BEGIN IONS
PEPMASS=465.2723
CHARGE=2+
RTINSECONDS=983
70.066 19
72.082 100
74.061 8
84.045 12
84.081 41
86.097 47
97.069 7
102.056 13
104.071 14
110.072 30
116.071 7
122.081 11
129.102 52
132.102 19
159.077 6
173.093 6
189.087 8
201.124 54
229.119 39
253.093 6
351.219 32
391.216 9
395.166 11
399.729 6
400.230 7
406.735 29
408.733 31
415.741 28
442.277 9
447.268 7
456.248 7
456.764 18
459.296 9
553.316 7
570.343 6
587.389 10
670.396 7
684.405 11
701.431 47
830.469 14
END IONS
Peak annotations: 132.102 y(1) | 459.296 y(4) | 587.389 y(5) | 701.431 y(6) | 351.219 y(6)(2+) | 830.469 y(7) | 415.741 y(7)(2+) | 229.119 b(2) | 670.396 b(6) | 399.729 b(7)(2+) | 684.405 y(6)-17 | 406.735 y(7)-18(2+) | 391.216 b(7)-17(2+) | 201.124 a(2) | 456.764 p-17(2+) | 442.277 internal-NKKA | 72.082 immonium V | 84.045 immonium E-18 | 84.081 immonium K-17 | 86.097 immonium L/I | 102.056 immonium E
Possible identities:
1. VENKKAQL (confidence 0.90)
PTMs: none; Formula: C40H72N12O13; Calculated monoisotopic mass: 928.5342 Da; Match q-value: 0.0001; Species: Homo sapiens; Order taken from the database: K5-A6

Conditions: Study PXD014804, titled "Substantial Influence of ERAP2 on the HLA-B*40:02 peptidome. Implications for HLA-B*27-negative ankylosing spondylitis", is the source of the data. Organism(s): Homo sapiens. The analysis was done without digesting the sample with a protease. Acquisition: HCD on Q Exactive.